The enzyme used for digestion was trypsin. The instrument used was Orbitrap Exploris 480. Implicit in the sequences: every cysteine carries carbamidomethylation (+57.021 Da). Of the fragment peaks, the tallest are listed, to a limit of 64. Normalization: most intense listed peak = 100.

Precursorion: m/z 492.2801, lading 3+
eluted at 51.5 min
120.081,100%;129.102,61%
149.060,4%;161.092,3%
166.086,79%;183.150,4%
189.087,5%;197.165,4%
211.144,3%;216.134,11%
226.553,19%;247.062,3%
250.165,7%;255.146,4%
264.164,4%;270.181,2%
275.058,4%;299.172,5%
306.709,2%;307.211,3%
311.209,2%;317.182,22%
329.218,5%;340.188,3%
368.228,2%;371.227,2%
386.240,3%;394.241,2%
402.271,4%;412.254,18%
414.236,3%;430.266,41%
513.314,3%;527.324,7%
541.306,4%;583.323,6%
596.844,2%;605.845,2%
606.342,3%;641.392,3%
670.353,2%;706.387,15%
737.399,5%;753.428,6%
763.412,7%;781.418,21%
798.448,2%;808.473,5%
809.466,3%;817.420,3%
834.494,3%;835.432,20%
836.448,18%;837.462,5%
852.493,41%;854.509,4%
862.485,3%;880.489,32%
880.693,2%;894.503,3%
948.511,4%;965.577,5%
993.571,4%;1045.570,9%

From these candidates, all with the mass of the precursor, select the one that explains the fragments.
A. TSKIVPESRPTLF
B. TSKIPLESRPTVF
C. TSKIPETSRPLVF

Answer B: TSKIPLESRPTVF. Number of matched b and y ions: 5 for A, 11 for B and 9 for C.

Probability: 99%
Ion assignments: 120.081 (imm. F), 166.086 (y1+), 430.266 (b4+), 317.182 (b3+), 835.432 (y7+), 412.254 (b4-H2O+), 706.387 (y6+), 216.134 (int(SK)), 1045.570 (y9+), 527.324 (b5+), 583.323 (int(PLESR)), 299.172 (b3-H2O+), 329.218 (int(SKI)), 189.087 (b2+), 183.150 (int(IP-CO)), 264.164 (b5++), 948.511 (y8+), 402.271 (a4+), 817.420 (y7-H2O+), 161.092 (a2+), 606.342 (b11++ isotope), 340.188 (int(PLE)), 211.144 (int(IP)), 311.209 (int(SKI-H2O)), 605.845 (b11++), 596.844 (b11-H2O++)